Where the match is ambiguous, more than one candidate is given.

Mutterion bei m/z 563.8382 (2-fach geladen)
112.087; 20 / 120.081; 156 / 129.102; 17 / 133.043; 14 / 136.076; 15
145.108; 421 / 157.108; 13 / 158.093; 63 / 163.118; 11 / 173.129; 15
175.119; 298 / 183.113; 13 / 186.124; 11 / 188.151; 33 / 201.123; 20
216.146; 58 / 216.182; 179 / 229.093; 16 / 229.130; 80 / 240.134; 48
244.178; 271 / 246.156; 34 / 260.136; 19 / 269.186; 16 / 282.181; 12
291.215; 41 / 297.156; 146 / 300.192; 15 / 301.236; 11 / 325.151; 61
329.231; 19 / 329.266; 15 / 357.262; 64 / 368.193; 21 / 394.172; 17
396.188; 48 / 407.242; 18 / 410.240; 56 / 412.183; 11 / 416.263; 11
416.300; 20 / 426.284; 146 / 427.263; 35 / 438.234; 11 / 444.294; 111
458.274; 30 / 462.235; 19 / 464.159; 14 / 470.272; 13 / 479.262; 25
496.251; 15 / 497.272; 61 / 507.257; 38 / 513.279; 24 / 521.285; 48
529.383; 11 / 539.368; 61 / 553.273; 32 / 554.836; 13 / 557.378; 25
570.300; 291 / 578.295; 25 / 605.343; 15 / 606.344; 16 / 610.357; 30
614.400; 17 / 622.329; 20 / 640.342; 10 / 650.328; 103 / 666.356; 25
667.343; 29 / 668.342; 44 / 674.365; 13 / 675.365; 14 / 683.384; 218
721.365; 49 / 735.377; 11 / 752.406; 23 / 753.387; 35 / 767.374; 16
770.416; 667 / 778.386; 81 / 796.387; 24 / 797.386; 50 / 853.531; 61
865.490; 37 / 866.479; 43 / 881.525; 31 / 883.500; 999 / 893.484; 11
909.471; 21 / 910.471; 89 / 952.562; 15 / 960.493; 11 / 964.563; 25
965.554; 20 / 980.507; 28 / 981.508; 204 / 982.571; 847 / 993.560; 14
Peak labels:
mz,ion
112.087,Imm-R-NH3
145.108,whole tag
157.108,y1-H2O
158.093,y1-NH3
173.129,internal LS-CO
175.119,y1
183.113,internal LS-H2O
201.123,internal LS
216.182,a1
229.130,y2-NH3
244.178,b1
246.156,y2
325.151,internal IGD[Dehydrated]G
329.266,a2
357.262,b2
416.263,y4
416.300,a3
426.284,b3-H2O
444.294,b3
496.251,y5-NH3
513.279,y5
529.383,a4
539.368,b4-H2O
553.273,y6-NH3
554.836,precursor-H2O++
557.378,b4
570.300,y6
614.400,b5
666.356,y7-NH3
683.384,y7
752.406,y8-H2O
753.387,y8-NH3
770.416,y8
853.531,a8
865.490,y9-H2O
866.479,y9-NH3
881.525,b8
883.500,y9
952.562,b9
Match: [iTRAQ4plex]-VLSIGD[Dehydrated]GIAR
Posterior probability: 0.90
Close rivals: none in contention
Modified residues: an iTRAQ 4-plex tag on the N-terminus and dehydration on D6
Calculated monoisotopic mass: 1125.6628 Da
Error: -0.8 ppm
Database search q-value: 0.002
Protein match: ATP synthase F(1) complex subunit alpha, mitochondrial (Atp5f1a, Q03265)
Protein positions: 74-83
Protein's organism: Mus musculus
Measured neutral mass: 1125.662 Da

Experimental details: The sample originates from Mus musculus. Enzymatic digestion was performed using trypsin. The spectra were recorded on Q Exactive.